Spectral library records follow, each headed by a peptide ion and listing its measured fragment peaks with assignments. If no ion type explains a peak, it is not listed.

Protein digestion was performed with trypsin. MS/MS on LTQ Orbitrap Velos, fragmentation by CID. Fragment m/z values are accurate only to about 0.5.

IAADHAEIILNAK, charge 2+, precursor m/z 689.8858
315.20,6 (y3-NH3);
332.17,9 (y3);
445.31,24 (y4);
480.24,10 (a5);
490.35,9 (b5-H2O);
504.88,42 (y9 2+);
508.25,22 (b5);
558.42,23 (y5);
559.43,7 (y5 isotope);
561.36,6 (b6-H2O);
562.45,26 (y10 2+);
579.27,24 (b6);
580.35,9 (b6 isotope);
597.97,84 (y11 2+);
633.53,66 (y12 2+);
671.50,40 (y6);
681.16,100 (precursor-H2O 2+);
708.29,16 (b7);
800.53,33 (y7);
801.53,12 (y7 isotope);
821.44,30 (b8);
822.57,7 (b8 isotope);
871.55,60 (y8);
872.58,19 (y8 isotope);
934.54,46 (b9);
935.55,19 (b9 isotope);
1008.59,26 (y9);
1009.59,12 (y9 isotope);
1047.60,26 (b10);
1048.57,14 (b10 isotope);
1123.61,9 (y10);
1161.64,16 (b11);
1162.60,6 (b11 isotope);
1194.68,11 (y11);
1232.80,18 (b12);
1233.78,8 (b12 isotope)
Probability: 99%

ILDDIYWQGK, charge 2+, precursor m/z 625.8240
227.15,11 (b2);
342.17,30 (b3);
439.21,23 (b4-H2O);
455.35,15 (y7 2+);
457.23,18 (b4);
518.29,28 (y4);
542.33,12 (a5);
552.39,6 (b5-H2O);
570.34,20 (b5);
616.87,35 (precursor-H2O 2+);
681.32,64 (y5);
682.40,6 (y5 isotope);
733.29,18 (b6);
794.44,19 (y6);
901.54,28 (b7-H2O);
909.47,33 (y7);
919.61,6 (b7);
1024.47,100 (y8);
1025.48,12 (y8 isotope);
1047.53,9 (b8);
1104.53,18 (b9);
1137.55,12 (y9)
Probability: 99%

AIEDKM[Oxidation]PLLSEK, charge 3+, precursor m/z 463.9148
157.03,5 (a2);
185.04,5 (b2);
440.27,3 (y11 3+);
476.32,10 (y4);
477.35,2 (y4 isotope);
538.97,7 (y9 2+);
557.29,2 (b5);
594.49,17 (y10-H2O 2+);
603.50,100 (y10 2+);
659.92,2 (y11 2+);
686.47,3 (y6);
704.33,2 (b6)
Probability: 99%

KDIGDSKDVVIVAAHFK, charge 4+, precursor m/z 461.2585
294.12,2 (y2);
336.77,11 (y6 2+);
431.26,3 (y3);
438.70,100 (y12 3+);
502.31,8 (y4);
503.33,2 (y4 isotope);
529.36,57 (b5 or b10 2+);
572.15,23 (y16 3+);
573.35,25 (y5);
574.32,7 (y5 isotope);
585.99,40 (b11 2+);
635.58,9 (b12 2+);
672.42,13 (y6);
673.41,4 (y6 isotope);
785.45,2 (y7)
Probability: 99%